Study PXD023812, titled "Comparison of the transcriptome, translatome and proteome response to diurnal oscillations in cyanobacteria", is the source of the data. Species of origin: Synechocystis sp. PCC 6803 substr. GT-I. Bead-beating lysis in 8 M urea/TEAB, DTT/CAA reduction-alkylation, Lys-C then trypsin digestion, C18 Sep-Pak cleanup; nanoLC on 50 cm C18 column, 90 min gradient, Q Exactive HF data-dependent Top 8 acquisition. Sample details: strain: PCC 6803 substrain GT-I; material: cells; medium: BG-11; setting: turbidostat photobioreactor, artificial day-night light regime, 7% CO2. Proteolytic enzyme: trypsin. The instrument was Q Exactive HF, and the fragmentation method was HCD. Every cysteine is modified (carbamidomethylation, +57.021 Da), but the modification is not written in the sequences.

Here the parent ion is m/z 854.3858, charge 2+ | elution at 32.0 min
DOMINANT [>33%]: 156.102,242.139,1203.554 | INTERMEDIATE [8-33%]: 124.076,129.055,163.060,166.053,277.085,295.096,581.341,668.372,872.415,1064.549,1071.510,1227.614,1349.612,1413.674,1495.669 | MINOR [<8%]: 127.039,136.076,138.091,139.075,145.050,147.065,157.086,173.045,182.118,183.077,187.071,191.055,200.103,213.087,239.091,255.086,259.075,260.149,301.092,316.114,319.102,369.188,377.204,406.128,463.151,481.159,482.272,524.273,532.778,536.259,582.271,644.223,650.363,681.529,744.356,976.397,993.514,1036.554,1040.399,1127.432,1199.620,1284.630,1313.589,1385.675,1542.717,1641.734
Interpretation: RPDIVSPGGNAYGEEM(+15.99)
Match probability: 99%
Also possible: nothing close
Modifications: oxidation on M16 | Calculated mass: 1706.7570 Da | Precursor mass error: +0.0 ppm | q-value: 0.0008 | Protein: Allophycocyanin alpha chain (apcA, Q01951) | Protein positions: 62-77 | Species: Synechocystis sp. | Neutral mass: 1706.757 Da | Cleavage: one end was not made by the enzyme | Residues the ladder does not order: R1-D3, P7-N10
Peak annotations: 166.053 y1 +M(+15.99) | 295.096 y2 +E | 481.159 y4 +GE | 644.223 y5 +Y | 1040.399 y10 | 1127.432 y11 +S | 369.188 b3 +RPD | 482.272 b4 +I | 581.341 b5 +V | 668.372 b6 +S | 993.514 b10 | 1064.549 b11 +A | 532.778 b11(2+) | 1227.614 b12 +Y | 1284.630 b13 +G | 1413.674 b14 +E | 1542.717 b15 +E | 277.085 y2-H2O | 406.128 y3-H2O | 463.151 y4-H2O | 976.397 y10-CH4SO | 650.363 b6-H2O | 1036.554 a11 | 1199.620 a12 | 1385.675 a14 | 316.114 internal GEE | 136.076 Imm-Y